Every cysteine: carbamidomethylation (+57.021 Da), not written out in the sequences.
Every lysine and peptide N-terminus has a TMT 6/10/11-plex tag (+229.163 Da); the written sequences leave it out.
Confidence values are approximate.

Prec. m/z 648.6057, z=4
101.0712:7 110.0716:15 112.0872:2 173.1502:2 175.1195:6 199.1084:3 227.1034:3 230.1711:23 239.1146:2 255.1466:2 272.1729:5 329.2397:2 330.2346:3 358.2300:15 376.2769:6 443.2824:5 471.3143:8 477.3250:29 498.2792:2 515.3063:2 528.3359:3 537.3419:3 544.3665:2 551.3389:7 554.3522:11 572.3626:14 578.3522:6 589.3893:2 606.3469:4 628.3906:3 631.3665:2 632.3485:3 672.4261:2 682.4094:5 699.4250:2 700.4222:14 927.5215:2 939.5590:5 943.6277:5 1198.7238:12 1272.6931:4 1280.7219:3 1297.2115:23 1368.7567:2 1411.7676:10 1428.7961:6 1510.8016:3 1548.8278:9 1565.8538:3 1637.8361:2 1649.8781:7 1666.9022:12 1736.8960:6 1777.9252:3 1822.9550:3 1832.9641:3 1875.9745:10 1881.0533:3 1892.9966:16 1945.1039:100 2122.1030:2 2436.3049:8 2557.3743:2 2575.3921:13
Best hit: QLTQPETHFGREPAAAISRPR (0.99)
Molecular formula: C110[13C]4H184N35[15N]O33
Calculated monoisotopic mass: 2590.3931 Da
Share of listed intensity explained: 36%
Bond coverage: 10 of 20
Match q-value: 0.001
From protein: Drebrin-like protein (DBNL, Q9UJU6)
Protein positions: 289-309
Order taken from the database: P5-F9, G10-A15, S18-R19
Explained peaks:
101.0712  Q immonium
110.0716  H immonium
112.0872  R-NH3 immonium
175.1195  y1
230.1711  intact tag
255.1466  y2-NH3
272.1729  y2
330.2346  a1
358.2300  b1
471.3143  b2
498.2792  y4-NH3
515.3063  y4
544.3665  a3
554.3522  b3-H2O
572.3626  b3
628.3906  y5
632.3485  y12-NH3²⁺
672.4261  a4
682.4094  b4-H2O
699.4250  y6
700.4222  b4
1280.7219  y12
1777.9252  y16-NH3
1875.9745  b15-NH3
1892.9966  b15

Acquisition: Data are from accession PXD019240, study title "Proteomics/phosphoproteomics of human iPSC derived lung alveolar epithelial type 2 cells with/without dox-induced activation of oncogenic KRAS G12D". Sample species: Homo sapiens. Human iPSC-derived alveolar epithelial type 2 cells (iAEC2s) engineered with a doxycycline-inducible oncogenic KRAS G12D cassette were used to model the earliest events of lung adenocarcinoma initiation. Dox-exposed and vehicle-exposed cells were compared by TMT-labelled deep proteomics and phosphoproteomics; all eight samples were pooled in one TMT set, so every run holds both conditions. Enzymatic digestion was performed using trypsin. Acquisition instrument: Q Exactive HF-X. The software merged each recognised isotope cluster into one peak at charge 1.